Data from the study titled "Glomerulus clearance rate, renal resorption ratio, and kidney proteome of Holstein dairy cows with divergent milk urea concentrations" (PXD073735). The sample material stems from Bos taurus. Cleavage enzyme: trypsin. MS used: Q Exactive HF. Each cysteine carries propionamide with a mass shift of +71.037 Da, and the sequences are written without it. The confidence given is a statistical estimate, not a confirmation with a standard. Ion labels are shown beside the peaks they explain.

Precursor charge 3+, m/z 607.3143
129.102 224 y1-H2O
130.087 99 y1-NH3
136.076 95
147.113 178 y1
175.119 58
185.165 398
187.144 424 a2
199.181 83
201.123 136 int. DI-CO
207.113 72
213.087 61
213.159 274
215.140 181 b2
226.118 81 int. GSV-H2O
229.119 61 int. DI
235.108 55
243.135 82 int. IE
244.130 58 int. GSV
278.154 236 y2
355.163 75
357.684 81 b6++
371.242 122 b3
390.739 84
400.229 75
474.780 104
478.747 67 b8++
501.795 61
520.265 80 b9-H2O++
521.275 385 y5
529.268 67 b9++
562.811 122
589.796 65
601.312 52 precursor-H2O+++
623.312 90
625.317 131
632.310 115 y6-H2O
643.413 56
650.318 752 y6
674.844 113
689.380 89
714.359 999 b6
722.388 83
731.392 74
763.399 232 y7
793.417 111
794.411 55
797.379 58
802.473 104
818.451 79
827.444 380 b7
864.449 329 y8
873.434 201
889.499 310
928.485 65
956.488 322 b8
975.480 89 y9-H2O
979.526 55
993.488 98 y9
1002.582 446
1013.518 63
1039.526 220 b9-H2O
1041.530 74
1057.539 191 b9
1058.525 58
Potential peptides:
  TIRPMDIETIEGSVMK | 99%
Modified residues: none | Calculated mass: 1818.9220 Da | Share of listed intensity explained: 61% | Cleavages seen: 10 of 15 | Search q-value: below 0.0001 | Observed mass: 1818.921 Da